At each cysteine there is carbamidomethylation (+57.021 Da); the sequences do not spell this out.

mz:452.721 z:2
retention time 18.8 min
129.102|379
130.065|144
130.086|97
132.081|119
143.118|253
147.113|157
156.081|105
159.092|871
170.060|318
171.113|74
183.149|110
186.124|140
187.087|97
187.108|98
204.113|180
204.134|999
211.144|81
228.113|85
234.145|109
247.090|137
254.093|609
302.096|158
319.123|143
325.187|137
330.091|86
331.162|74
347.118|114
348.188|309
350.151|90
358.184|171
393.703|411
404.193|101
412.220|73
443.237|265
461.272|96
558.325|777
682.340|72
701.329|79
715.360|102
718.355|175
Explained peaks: 129.102 is y1-18; 130.086 is y1-17; 147.113 is y1; 159.092 is Imm-W; 234.145 is y2; 319.123 is a2; 325.187 is internal PIN; 331.162 is y3-17; 347.118 is b2; 348.188 is y3; 412.220 is internal PINS; 461.272 is y4; 558.325 is y5; 701.329 is y6-17; 718.355 is y6
Match: WCPINSK
Confidence: 99%
PTMs: only the fixed ones | Matched intensity: 42% | Cleavages seen: 6 of 6 | Source protein: Adhesion G protein-coupled receptor E5 (Adgre5, Q9Z0M6) | Protein positions: 34-40

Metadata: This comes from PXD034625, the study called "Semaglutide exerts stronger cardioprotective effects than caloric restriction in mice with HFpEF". Organism of origin: Mus musculus. Experimental condition: material: blood plasma. Proteins were proteolysed with trypsin. Peptides were fragmented with HCD.